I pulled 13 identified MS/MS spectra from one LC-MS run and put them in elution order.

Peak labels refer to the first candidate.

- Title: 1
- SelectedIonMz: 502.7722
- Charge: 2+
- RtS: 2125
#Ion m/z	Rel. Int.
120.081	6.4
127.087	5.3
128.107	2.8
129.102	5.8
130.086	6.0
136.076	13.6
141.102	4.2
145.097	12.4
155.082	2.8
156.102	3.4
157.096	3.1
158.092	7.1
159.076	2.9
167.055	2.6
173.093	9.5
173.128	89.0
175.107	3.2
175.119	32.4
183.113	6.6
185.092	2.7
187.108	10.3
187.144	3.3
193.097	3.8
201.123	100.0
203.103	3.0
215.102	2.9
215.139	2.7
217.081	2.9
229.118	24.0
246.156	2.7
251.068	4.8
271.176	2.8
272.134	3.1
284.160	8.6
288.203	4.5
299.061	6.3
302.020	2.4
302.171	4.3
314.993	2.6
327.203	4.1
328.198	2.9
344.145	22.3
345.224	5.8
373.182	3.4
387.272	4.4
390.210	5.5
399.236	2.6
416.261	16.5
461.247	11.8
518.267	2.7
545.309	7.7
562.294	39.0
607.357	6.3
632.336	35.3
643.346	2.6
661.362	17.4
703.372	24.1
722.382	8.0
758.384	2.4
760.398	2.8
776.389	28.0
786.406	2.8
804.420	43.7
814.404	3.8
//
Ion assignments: 201.123 b2, 173.128 a2, 804.420 y8, 632.336 y6, 175.119 y1, 703.372 y7, 416.261 y4, 145.097 int(TA-CO), 173.093 int(TA), 284.160 b3-H2O, 158.092 y1-NH3, 183.113 b2-H2O, 345.224 y3, 288.203 y2, 302.171 b3, 187.144 int(LT-CO), 328.198 y3-NH3, 159.076 int(AS), 217.081 int(SE), 271.176 y2-NH3, 786.406 y8-H2O, 155.082 int(TA-H2O), 215.139 int(LT), 399.236 y4-NH3
Peptide call: SLTASEAGLR
Confidence in the match: very high
Formula: C41H73N13O16; Bond coverage: 7 of 9; Organism: Salpingoeca rosetta; Observed mass: 1003.530 Da; Order not shown by the fragments: S1-L2, S5-E6

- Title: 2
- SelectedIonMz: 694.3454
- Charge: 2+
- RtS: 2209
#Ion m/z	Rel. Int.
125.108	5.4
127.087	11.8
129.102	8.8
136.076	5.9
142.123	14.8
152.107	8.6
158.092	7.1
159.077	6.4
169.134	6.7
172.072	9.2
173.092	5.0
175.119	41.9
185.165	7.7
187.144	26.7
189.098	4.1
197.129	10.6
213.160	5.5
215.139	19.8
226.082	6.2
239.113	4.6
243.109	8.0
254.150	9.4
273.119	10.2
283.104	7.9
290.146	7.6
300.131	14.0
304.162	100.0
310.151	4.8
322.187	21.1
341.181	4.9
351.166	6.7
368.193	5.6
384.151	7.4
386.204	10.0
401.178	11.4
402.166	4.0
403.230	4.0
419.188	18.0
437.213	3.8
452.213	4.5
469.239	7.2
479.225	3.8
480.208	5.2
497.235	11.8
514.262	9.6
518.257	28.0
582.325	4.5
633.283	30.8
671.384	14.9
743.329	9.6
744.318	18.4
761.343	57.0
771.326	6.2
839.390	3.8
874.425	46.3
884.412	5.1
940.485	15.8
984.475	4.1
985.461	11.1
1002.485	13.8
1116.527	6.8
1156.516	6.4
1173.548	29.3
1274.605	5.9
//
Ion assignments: 304.162 y2, 761.343 y6, 874.425 y7, 175.119 y1, 633.283 y5, 1173.548 y10, 518.257 y4, 187.144 a2, 215.139 b2, 744.318 y6-NH3, 419.188 y3, 300.131 int(GNQ), 1002.485 y8, 497.235 b5-NH3, 401.178 y3-H2O, 985.461 y8-NH3, 197.129 b2-H2O, 273.119 int(TGN), 386.204 b4, 743.329 y6-H2O, 514.262 b5, 254.150 b3-H2O, 172.072 int(GN), 243.109 int(NQ), 158.092 y1-NH3, 1116.527 y9, 1156.516 y10-NH3, 159.077 int(TG), 1274.605 y11, 368.193 b4-H2O, 984.475 y8-H2O, 402.166 y3-NH3
Peptide call: LTGNQIQDVDER
Confidence in the match: very high
Formula: C56H94N18O23; Bond coverage: 11 of 11; Organism: Salpingoeca rosetta; Observed mass: 1386.676 Da; Order not shown by the fragments: none

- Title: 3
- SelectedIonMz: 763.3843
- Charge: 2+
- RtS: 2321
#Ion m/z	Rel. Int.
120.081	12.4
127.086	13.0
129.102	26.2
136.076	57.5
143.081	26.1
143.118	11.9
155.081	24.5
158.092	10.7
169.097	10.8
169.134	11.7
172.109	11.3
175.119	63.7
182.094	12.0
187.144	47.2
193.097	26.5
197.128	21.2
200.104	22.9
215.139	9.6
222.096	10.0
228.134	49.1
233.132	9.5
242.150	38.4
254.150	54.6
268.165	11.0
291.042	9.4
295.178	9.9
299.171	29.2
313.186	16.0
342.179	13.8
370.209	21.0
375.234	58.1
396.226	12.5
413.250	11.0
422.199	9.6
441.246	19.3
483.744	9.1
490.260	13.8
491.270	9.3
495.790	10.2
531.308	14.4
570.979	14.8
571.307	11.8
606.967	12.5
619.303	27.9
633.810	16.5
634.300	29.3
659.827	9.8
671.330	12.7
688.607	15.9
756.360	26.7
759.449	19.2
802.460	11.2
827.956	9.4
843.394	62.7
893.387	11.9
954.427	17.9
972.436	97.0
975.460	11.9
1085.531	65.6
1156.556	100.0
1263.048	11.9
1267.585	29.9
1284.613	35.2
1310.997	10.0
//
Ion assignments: 1156.556 y10, 972.436 y8, 1085.531 y9, 175.119 y1, 843.394 y7, 375.234 y3, 228.134 int(VQ), 242.150 b3, 1284.613 y11, 1267.585 y11-NH3, 634.300 y11-NH3++, 299.171 int(AVQ), 619.303 y5, 756.360 y6, 143.081 b2, 200.104 int(QA), 370.209 b4, 441.246 b5, 954.427 y8-H2O, 633.810 y11-H2O++, 313.186 int(QAI), 490.260 y4, 172.109 int(QA-CO), 413.250 a5, 158.092 y1-NH3, 422.199 y7++
Peptide call: AAVQAIESHEDSLR
Confidence in the match: very high
Formula: C63H104N20O24; Bond coverage: 11 of 13; Organism: Salpingoeca rosetta; Observed mass: 1524.754 Da; Order not shown by the fragments: S12-L13

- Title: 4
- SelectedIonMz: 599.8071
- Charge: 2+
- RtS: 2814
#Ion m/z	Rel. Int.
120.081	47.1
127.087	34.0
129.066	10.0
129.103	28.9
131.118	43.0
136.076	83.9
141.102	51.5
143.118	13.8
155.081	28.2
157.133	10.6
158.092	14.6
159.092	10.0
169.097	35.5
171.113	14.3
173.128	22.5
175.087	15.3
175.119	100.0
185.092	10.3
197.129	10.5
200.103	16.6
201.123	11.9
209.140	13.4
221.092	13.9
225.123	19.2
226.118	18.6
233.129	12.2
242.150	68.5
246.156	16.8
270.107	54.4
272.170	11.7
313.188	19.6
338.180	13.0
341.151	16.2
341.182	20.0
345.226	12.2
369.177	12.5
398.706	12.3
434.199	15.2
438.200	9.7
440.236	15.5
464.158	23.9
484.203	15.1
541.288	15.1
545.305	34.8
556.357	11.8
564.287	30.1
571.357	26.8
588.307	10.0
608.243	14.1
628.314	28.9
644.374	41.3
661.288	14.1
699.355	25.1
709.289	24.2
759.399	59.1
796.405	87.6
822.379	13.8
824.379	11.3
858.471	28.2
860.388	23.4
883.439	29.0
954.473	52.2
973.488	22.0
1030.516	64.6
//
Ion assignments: 175.119 y1, 1030.516 y10, 759.399 y7, 270.107 int(PGD), 141.102 a2, 644.374 y6, 169.097 b2, 545.305 y5, 564.287 y11++, 858.471 y8, 973.488 y9, 226.118 b3, 246.156 y2, 484.203 int(PGDVD), 158.092 y1-NH3, 369.177 int(PGDV), 345.226 y3
Peptide call: APGDVDVAEVAR
Confidence in the match: very high
Formula: C50H83N15O19; Bond coverage: 10 of 11; Organism: Salpingoeca rosetta; Observed mass: 1197.600 Da; Order not shown by the fragments: A8-E9

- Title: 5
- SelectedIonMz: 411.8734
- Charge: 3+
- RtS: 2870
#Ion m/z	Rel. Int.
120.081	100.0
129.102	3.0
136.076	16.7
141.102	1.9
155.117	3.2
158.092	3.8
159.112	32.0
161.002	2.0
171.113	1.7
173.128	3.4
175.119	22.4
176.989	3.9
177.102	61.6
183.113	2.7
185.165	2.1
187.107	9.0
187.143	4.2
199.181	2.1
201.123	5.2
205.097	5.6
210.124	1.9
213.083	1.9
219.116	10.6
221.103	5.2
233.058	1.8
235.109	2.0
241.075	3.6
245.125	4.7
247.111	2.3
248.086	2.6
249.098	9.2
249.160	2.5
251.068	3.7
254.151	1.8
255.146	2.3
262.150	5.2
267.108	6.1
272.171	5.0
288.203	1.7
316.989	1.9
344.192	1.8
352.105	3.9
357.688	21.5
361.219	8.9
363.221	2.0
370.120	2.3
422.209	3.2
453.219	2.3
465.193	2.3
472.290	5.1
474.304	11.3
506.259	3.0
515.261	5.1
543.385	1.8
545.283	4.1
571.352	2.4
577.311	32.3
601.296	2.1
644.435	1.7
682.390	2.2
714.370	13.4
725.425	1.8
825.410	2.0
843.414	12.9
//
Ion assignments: 120.081 immonium F, 177.102 a2, 577.311 y5, 159.112 int(SV-CO), 175.119 y1, 357.688 y6++, 714.370 y6, 843.414 y7, 474.304 y4, 249.098 int(EH-H2O), 187.107 int(SV), 361.219 y3, 267.108 int(EH), 205.097 b2, 262.150 y2, 515.261 y9++, 245.125 y2-NH3, 352.105 int(EHC-H2O), 158.092 y1-NH3, 241.075 int(HC), 422.209 y7++, 506.259 y9-H2O++, 370.120 int(EHC), 235.109 int(FS), 344.192 y3-NH3
Peptide call: GFSVEHCIVSR
Confidence in the match: high
Organism: Salpingoeca rosetta; Observed mass: 1232.598 Da

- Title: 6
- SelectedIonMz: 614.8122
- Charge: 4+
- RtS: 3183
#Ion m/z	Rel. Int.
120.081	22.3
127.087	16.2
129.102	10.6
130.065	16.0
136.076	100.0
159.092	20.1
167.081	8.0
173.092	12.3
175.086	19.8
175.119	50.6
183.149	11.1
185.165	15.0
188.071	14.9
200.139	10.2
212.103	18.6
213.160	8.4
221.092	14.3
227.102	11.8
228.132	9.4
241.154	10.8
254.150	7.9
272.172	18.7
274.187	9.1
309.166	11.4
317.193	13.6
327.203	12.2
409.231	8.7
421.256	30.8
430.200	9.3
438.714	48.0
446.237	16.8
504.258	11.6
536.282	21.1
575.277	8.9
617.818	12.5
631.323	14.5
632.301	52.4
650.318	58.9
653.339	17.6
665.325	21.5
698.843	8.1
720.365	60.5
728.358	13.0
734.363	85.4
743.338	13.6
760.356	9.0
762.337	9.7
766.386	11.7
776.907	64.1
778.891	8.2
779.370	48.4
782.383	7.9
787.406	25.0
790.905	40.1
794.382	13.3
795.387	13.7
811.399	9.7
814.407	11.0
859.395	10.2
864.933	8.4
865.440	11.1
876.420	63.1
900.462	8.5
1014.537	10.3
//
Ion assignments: 734.363 b14++, 876.420 y7, 650.318 b12++, 175.119 y1, 779.370 y6, 438.714 y7++, 790.905 b15++, 421.256 y3, 120.081 immonium F, 665.325 y5, 536.282 y4, 212.103 int(PN), 728.358 b6, 173.092 int(TA), 865.440 y16++ isotope, 814.407 y15++, 859.395 y7-NH3, 762.337 y6-NH3, 811.399 b7-H2O, 430.200 y7-NH3++, 274.187 y2, 864.933 y16++, 778.891 y14++, 698.843 b13++
Peptide call: AREEELTAAGRDPALPNEDFVR
Confidence in the match: very high
Formula: C104H166N32O37; Bond coverage: 13 of 21; Organism: Salpingoeca rosetta; Observed mass: 2455.220 Da; Order not shown by the fragments: A1-L6, A9-D12

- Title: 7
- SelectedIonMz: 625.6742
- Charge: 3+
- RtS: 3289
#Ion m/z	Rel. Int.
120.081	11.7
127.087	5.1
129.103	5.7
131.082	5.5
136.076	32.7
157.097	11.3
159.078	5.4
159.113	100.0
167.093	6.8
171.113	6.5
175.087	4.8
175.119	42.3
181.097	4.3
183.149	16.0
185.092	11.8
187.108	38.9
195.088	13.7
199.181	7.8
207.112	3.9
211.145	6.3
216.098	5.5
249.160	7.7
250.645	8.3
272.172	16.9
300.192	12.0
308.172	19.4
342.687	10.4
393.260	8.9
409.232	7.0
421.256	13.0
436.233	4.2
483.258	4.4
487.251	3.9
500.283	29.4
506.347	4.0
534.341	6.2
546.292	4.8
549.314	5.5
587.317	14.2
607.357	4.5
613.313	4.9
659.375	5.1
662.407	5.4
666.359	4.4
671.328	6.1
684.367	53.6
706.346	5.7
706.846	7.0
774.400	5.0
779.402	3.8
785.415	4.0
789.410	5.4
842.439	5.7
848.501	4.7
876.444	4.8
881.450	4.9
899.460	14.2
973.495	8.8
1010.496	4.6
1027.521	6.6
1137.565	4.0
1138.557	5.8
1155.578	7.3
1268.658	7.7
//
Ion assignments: 159.113 a2, 684.367 y6, 175.119 y1, 187.108 b2, 500.283 y4, 308.172 int(LGH), 183.149 int(PL-CO), 587.317 y5, 899.460 y9, 195.088 int(GH), 421.256 int(ILGH), 300.192 b3, 185.092 int(PS), 157.097 int(PS-CO), 342.687 y6++, 250.645 y4++, 1268.658 y12, 1155.578 y11, 167.093 int(GH-CO), 1027.521 y10, 171.113 int(LG), 211.145 int(PL), 1138.557 y11-NH3, 842.439 y8, 131.082 int(GT-CO), 216.098 int(GGT), 159.078 int(GT), 881.450 y9-H2O, 848.501 b8, 1010.496 y10-NH3, 607.357 b6, 666.359 y6-H2O, 483.258 y4-NH3, 436.233 int(GHLQ), 785.415 y7, 1137.565 y11-H2O
Peptide call: SVILGHLQQGGTPSPLDR
Confidence in the match: very high
Formula: C81H135N25O26; Bond coverage: 12 of 17; Organism: Salpingoeca rosetta; Observed mass: 1874.001 Da; Order not shown by the fragments: S1-V2, L4-H6, P15-D17

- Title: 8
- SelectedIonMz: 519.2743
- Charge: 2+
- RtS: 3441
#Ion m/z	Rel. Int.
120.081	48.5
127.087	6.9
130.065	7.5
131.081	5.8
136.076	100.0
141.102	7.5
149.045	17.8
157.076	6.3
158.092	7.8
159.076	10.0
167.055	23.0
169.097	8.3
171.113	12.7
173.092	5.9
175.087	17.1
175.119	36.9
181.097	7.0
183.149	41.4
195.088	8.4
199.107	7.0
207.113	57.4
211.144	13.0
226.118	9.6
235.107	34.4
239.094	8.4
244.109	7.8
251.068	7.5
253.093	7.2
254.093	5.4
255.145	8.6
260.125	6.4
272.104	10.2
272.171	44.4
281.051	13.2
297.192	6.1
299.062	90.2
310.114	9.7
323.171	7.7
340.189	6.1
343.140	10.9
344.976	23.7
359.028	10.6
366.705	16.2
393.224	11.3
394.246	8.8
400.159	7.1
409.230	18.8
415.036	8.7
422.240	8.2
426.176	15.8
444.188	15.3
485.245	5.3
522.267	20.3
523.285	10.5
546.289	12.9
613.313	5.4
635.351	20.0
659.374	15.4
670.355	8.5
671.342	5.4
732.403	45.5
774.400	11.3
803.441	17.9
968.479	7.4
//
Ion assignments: 136.076 immonium Y, 207.113 a2, 120.081 immonium F, 732.403 y6, 175.119 y1, 235.107 b2, 522.267 y4, 635.351 y5, 803.441 y7, 366.705 y6++, 393.224 y3, 158.092 y1-NH3, 340.189 int(PLE)
Peptide call: AYAPLEFAR
Confidence in the match: very high
Formula: C49H72N12O13; Bond coverage: 6 of 8; Organism: Salpingoeca rosetta; Observed mass: 1036.534 Da; Order not shown by the fragments: A1-Y2, F7-A8

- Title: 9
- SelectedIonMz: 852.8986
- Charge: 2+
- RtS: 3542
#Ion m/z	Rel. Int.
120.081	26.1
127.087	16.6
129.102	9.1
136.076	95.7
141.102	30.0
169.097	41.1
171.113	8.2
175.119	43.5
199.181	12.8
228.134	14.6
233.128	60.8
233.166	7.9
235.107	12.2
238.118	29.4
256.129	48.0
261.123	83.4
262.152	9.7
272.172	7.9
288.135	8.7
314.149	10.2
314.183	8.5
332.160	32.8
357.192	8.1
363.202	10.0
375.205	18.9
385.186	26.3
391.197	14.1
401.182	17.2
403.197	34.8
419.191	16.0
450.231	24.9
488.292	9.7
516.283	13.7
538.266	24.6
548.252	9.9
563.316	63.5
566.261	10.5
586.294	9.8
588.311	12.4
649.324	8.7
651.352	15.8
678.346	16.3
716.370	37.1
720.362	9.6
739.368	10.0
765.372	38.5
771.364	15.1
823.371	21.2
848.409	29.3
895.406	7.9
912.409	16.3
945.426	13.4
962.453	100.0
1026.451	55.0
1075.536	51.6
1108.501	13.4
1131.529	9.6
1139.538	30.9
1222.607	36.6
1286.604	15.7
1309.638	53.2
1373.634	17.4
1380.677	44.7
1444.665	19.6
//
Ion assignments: 962.453 y9-CH4SO, 136.076 immonium Y, 261.123 b2, 563.316 y5, 233.128 a2, 1026.451 y9, 1309.638 y12-CH4SO, 1075.536 y10-CH4SO, 256.129 int(PAS), 1380.677 y13-CH4SO, 175.119 y1, 169.097 int(PA), 765.372 y7, 1222.607 y11-CH4SO, 403.197 int(PASF), 332.160 b3, 1139.538 y10, 141.102 int(PA-CO), 238.118 int(PAS-H2O), 848.409 y8-CH4SO, 120.081 immonium F, 450.231 y4, 538.266 a5, 1444.665 y13, 375.205 int(FIN), 1373.634 y12, 401.182 b4-H2O, 678.346 y6, 912.409 y8, 419.191 b4, 1286.604 y11, 771.364 y14++, 228.134 int(IN), 391.197 a4, 516.283 int(PASFI), 235.107 int(SF), 566.261 b5, 314.149 b3-H2O, 739.368 y14-CH4SO++, 363.202 y3, 548.252 b5-H2O, 262.152 y2
Peptide call: YPASFINM[+15.9949]SDLSTSR
Confidence in the match: very high
Formula: C73H113N19O26S; Bond coverage: 14 of 14; Organism: Salpingoeca rosetta; Observed mass: 1703.783 Da; Order not shown by the fragments: none

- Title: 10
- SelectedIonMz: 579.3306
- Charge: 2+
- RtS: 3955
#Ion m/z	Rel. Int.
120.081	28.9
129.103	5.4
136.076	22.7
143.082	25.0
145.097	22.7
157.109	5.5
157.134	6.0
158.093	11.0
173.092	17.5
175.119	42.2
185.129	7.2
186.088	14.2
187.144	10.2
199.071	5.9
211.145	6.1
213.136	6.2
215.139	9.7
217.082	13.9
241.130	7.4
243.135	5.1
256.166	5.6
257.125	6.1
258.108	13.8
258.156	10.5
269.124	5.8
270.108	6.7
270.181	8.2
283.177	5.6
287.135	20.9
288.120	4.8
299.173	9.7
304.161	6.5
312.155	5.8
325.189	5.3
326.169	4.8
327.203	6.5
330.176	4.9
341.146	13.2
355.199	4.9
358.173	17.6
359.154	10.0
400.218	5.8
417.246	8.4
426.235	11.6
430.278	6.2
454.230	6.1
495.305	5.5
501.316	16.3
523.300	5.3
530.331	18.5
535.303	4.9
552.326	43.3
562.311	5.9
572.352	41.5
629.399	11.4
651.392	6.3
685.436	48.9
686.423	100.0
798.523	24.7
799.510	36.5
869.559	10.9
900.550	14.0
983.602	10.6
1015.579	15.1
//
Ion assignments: 686.423 y6, 175.119 y1, 799.510 y7, 143.082 b2, 287.135 y2-NH3, 530.331 y4, 1015.579 y9, 900.550 y8, 217.082 int(DT), 258.108 b3, 341.146 b4-H2O, 629.399 y5, 158.093 y1-NH3, 187.144 int(TL-CO), 359.154 b4, 215.139 int(TL), 417.246 y3, 270.181 int(LGV), 270.108 int(ADT-H2O), 304.161 y2, 454.230 b5-H2O, 199.071 int(DT-H2O), 400.218 y3-NH3, 157.109 y1-H2O, 243.135 int(LE), 535.303 y10-NH3++, 288.120 int(ADT)
Peptide call: AADTLGVLLER
Confidence in the match: very high
Formula: C50H88N14O17; Bond coverage: 9 of 10; Organism: Salpingoeca rosetta; Observed mass: 1156.647 Da; Order not shown by the fragments: none
Probably co-isolated: TANALLAAALAR/2 at m/z 578.35, with 173.092 b2, 358.173 b4, 430.278 y4, 501.316 y5, 572.352 y6, 685.436 y7, 798.523 y8, 869.559 y9, 983.602 y10

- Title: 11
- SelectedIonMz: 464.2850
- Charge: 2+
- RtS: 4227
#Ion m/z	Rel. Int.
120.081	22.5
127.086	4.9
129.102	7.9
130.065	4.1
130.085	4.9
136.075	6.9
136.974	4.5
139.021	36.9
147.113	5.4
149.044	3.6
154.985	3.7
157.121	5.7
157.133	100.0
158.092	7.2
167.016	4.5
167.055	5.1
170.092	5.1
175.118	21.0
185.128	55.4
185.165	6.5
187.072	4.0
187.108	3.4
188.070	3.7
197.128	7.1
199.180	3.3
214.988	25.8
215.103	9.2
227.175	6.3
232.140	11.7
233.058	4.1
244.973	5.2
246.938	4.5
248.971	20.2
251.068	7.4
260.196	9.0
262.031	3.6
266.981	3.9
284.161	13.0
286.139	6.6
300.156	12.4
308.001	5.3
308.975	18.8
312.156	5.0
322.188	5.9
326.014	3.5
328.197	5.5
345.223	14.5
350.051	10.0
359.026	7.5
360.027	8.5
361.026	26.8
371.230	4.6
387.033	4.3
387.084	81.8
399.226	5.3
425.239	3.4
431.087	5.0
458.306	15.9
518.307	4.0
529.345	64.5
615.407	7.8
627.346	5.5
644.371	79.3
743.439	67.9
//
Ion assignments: 157.133 a2, 644.371 y6, 743.439 y7, 529.345 y5, 185.128 b2, 175.118 y1, 458.306 y4, 345.223 y3, 300.156 int(DAL), 232.140 y2, 215.103 int(VD), 158.092 y1-NH3, 286.139 int(VDA), 227.175 int(LL), 627.346 y6-NH3, 328.197 y3-NH3, 399.226 b4, 371.230 a4, 187.072 int(DA), 187.108 int(VD-CO), 199.180 int(LL-CO)
Peptide call: ALVDALLGR
Confidence in the match: very high
Formula: C41H74N12O12; Bond coverage: 7 of 8; Organism: Salpingoeca rosetta; Observed mass: 926.555 Da; Order not shown by the fragments: A1-L2

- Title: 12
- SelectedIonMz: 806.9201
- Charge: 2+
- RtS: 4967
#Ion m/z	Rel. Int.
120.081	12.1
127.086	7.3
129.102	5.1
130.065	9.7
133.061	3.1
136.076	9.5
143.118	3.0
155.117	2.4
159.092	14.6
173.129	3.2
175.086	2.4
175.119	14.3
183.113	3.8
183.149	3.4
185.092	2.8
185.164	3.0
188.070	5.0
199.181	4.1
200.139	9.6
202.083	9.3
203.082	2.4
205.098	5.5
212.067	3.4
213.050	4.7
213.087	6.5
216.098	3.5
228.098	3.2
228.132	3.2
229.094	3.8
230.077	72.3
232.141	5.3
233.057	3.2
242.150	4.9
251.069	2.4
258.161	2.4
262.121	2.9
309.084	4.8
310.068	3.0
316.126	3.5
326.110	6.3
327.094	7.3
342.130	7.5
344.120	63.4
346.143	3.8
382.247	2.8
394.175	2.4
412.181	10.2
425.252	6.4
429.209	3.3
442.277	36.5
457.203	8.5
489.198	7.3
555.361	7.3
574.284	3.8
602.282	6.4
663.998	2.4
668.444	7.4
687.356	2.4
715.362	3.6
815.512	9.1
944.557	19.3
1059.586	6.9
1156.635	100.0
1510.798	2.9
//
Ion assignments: 1156.635 y10, 230.077 b2, 344.120 b3, 442.277 y4, 944.557 y8, 175.119 y1, 120.081 immonium F, 200.139 int(NI-CO), 202.083 a2, 815.512 y7, 457.203 b4, 342.130 int(PDE), 668.444 y6, 489.198 int(PDEF), 555.361 y5, 327.094 b3-NH3, 1059.586 y9, 213.087 int(PD), 425.252 y4-NH3, 602.282 int(PDEFL), 326.110 b3-H2O, 232.141 y2, 213.050 b2-NH3, 715.362 int(PDEFLL), 316.126 a3, 212.067 b2-H2O, 429.209 a4, 228.132 int(NI), 185.092 int(PD-CO)
Peptide call: NDNIPDEFLLPIGR
Confidence in the match: very high
Formula: C72H113N19O23; Bond coverage: 11 of 13; Organism: Salpingoeca rosetta; Observed mass: 1611.826 Da; Order not shown by the fragments: N1-D2, P11-I12

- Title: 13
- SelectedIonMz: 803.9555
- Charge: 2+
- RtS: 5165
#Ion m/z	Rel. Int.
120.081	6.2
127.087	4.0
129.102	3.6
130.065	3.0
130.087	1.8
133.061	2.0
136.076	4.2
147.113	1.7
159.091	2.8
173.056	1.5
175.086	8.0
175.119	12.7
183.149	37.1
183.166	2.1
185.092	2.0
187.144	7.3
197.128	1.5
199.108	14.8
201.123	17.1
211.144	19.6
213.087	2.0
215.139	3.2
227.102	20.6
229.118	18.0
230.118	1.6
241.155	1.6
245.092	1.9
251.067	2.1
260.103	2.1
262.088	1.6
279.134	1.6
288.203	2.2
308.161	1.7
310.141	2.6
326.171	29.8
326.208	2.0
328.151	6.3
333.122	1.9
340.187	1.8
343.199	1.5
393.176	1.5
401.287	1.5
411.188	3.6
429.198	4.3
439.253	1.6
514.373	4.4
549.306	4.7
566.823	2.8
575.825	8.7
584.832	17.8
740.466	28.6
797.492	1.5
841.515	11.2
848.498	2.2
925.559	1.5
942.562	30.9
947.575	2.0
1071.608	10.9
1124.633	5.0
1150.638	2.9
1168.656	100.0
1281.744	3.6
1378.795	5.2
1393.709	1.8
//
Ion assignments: 1168.656 y10, 183.149 int(LP-CO), 942.562 y8, 326.171 b3, 740.466 y6, 227.102 int(PE), 211.144 int(LP), 229.118 b2, 584.832 y10++, 201.123 a2, 199.108 int(TP), 175.119 y1, 841.515 y7, 1071.608 y9, 575.825 y10-H2O++, 328.151 int(PET), 1378.795 y12, 514.373 y4, 429.198 int(PETT), 1281.744 y11, 1150.638 y10-H2O, 310.141 int(PET-H2O), 288.203 y2, 340.187 int(LPE), 308.161 b3-H2O, 439.253 b4, 401.287 y3
Peptide call: DLPLPETTPELLLR
Confidence in the match: very high
Formula: C73H123N17O23; Bond coverage: 11 of 13; Organism: Salpingoeca rosetta; Observed mass: 1605.896 Da; Order not shown by the fragments: D1-L2, P9-E10

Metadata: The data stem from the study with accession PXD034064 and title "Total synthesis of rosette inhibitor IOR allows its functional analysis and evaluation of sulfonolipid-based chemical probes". Photoaffinity probe (7.5 µM) labelling with UV crosslinking, then click chemistry to biotin-TAMRA. Streptavidin enrichment with on-bead trypsin/Lys-C digestion, or in-gel digestion. Nano-LC on a 50 cm C18 column, DDA on Q Exactive Plus/HF. Enzymatic digestion was performed using trypsin.